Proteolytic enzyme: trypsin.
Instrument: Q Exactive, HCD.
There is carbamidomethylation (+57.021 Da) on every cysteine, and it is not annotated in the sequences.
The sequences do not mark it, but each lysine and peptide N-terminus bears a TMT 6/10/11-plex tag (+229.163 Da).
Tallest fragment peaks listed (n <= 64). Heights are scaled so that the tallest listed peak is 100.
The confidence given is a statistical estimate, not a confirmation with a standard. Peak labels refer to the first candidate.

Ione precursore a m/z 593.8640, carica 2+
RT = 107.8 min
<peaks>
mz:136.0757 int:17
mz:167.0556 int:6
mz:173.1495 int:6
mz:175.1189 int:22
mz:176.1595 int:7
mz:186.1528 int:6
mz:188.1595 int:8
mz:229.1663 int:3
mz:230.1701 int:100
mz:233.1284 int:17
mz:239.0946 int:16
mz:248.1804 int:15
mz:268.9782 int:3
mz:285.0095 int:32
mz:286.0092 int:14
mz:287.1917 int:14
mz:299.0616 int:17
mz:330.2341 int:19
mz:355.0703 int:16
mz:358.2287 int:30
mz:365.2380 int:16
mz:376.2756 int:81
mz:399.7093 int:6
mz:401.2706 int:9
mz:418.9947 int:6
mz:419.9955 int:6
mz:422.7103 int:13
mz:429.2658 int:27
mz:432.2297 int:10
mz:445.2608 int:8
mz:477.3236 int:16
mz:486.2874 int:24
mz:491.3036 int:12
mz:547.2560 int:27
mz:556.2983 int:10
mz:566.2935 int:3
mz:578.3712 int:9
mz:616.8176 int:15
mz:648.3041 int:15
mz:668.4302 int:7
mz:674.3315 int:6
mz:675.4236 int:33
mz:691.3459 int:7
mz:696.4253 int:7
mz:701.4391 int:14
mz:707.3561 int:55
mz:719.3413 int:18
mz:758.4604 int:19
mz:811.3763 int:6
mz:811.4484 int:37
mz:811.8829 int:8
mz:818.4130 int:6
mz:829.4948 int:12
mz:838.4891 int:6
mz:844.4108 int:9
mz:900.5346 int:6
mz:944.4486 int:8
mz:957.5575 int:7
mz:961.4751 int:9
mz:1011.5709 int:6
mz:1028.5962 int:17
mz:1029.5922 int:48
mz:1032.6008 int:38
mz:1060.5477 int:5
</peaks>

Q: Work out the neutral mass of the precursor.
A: 1185.713 Da [(m/z − 1.00728) × 2].

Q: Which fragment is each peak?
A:
m/z 230.1701: whole tag
m/z 287.1917: b1
m/z 330.2341: a2
m/z 358.2287: b2
m/z 376.2756: y1
m/z 401.2706: a3
m/z 429.2658: b3
m/z 486.2874: b4
m/z 491.3036: y2
m/z 668.4302: a6
m/z 696.4253: b6
m/z 701.4391: y4
m/z 758.4604: y5
m/z 811.4484: b7
m/z 829.4948: y6
m/z 900.5346: y7

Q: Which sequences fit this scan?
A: GAAGPLDK
Posterior probability: 99%